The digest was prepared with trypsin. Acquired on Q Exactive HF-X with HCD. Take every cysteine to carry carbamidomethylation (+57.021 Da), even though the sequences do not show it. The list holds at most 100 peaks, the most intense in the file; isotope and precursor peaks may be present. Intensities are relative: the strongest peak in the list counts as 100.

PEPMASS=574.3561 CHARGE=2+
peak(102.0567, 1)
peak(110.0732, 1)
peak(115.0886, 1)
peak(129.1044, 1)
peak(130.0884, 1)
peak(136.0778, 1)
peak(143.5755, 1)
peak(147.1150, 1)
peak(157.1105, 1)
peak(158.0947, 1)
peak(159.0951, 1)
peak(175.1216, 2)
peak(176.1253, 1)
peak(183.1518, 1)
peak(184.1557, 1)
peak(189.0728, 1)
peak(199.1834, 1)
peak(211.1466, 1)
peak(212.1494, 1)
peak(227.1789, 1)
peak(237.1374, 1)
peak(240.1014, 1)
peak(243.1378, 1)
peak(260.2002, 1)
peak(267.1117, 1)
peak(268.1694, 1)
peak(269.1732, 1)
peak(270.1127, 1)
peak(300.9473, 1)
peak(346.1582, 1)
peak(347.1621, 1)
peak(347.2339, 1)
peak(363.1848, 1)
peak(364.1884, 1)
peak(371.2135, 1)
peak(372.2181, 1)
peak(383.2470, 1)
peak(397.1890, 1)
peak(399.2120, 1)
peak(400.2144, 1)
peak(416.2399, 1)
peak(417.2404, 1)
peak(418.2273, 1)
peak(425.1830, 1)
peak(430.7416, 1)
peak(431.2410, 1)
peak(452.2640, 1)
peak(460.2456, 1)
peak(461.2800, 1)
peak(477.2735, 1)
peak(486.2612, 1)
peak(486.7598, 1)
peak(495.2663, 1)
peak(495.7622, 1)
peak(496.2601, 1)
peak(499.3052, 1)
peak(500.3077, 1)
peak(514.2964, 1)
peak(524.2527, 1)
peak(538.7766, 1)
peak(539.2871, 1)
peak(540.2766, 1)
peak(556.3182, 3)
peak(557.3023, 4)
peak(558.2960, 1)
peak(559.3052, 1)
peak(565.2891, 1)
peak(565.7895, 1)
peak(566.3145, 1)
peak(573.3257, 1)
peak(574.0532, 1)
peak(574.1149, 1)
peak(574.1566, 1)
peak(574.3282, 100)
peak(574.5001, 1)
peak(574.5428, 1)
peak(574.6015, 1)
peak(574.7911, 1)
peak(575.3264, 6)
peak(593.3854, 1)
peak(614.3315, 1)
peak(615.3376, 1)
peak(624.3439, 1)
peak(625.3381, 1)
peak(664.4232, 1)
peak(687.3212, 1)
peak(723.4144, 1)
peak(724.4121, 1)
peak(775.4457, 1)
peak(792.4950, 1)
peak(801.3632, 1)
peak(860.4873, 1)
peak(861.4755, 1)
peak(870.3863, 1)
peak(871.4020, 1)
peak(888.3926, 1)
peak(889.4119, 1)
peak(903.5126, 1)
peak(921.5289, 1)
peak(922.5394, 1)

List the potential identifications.
ILEQAPLHVK
Match confidence: very strong
Lower-ranked matches: -

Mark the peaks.
m/z 147.12: y1
m/z 199.18: a2
m/z 129.10: y1-H2O
m/z 130.09: y1-NH3
m/z 921.53: y8
m/z 593.39: y5
m/z 227.18: b2
m/z 110.07: H immonium
m/z 664.42: y6
m/z 922.54: y8 M+1
m/z 452.26: y8-H2O++
m/z 102.06: E immonium
m/z 383.25: y3
m/z 903.51: y8-H2O

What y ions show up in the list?
y1, y3, y5, y6 and y8.

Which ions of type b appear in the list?
b2.

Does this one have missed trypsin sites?
No site was missed.

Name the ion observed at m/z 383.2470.
Peak at m/z 383.2470, assigned y3: the last 3 residues (HVK), charge 1+.